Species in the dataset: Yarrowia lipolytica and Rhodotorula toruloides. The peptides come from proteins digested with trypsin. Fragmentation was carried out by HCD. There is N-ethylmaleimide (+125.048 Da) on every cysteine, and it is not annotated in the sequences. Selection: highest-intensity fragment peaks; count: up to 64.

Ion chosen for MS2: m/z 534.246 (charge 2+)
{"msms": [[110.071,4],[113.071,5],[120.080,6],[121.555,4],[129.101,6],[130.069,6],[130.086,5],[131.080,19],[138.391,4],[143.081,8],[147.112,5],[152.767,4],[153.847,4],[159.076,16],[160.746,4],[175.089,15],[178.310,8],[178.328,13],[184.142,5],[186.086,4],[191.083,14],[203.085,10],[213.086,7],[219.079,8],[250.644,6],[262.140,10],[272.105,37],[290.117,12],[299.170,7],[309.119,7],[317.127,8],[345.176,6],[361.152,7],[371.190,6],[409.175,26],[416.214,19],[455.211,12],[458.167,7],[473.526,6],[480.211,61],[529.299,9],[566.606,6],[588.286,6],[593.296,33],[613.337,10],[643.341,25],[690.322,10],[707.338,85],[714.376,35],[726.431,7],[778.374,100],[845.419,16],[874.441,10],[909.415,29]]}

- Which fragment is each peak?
  147.112 (y1 +K), 262.140 (y2 +D), 409.175 (y3 +M(+15.99)), 480.211 (y4 +A), 593.296 (y5 +L), 707.338 (y6 +N), 778.374 (y7 +A), 909.415 (y8 +M), 455.211 (y8(2+)), 159.076 (b2 +AS), 290.117 (b3 +M), 361.152 (b4 +A), 129.101 (y1-H2O), 130.086 (y1-NH3), 345.176 (y3-CH4SO), 416.214 (y4-CH4SO), 529.299 (y5-CH4SO), 643.341 (y6-CH4SO), 714.376 (y7-CH4SO), 845.419 (y8-CH4SO), 272.105 (b3-H2O), 458.167 (b5-NH3), 131.080 (a2), 175.089 (internal MA-CO), 186.086 (internal AN), 191.083 (internal SM-CO), 203.085 (internal MA), 219.079 (internal SM), 299.170 (internal ANL), 317.127 (internal MAN)

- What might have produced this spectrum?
  ASMANLAM(+15.99)DK 99%

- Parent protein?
  fructose-bisphosphate aldolase (FGENESH: predicted gene_7.294, A0A0K3CGG0, Rhodotorula toruloides), residues 170 to 179 (not unique: other genes encoding it, 3).

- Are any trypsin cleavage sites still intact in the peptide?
  Zero missed sites.